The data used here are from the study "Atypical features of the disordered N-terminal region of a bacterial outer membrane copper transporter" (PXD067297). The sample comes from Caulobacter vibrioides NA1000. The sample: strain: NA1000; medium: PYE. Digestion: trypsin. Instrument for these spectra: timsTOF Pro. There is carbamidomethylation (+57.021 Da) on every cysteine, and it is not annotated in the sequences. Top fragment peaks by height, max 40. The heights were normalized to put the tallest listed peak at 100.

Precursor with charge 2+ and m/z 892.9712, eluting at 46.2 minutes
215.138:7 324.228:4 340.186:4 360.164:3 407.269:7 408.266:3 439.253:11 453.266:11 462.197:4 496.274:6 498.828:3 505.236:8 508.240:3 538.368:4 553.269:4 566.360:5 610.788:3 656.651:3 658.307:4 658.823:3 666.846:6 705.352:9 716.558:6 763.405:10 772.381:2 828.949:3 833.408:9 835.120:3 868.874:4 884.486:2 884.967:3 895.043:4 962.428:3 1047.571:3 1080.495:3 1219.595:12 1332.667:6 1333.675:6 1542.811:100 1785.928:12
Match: EIPILN(deam)GTIQSLSQDR (85%); else something else (15%)
Modifications: deamidation on N6
Molecular formula: C76H129N21O28
Error: -2.1 ppm
Bond coverage: 7 of 15
Order taken from the database: E1-I2, N6-I9, S11-L12, S13-R16
Matched peaks:
ion	m/z
a2	215.14
int(IPI)	324.23
b3	340.19
int(PILN(deam))	439.25
b4	453.27
int(PILN(deam)G)	496.27
y4	505.24
b5	566.36
y12^2+	666.85
y6	705.35
y14-NH3^2+	763.41
y7	833.41
y11	1219.60
y12	1332.67
y12 13C	1333.68
y14	1542.81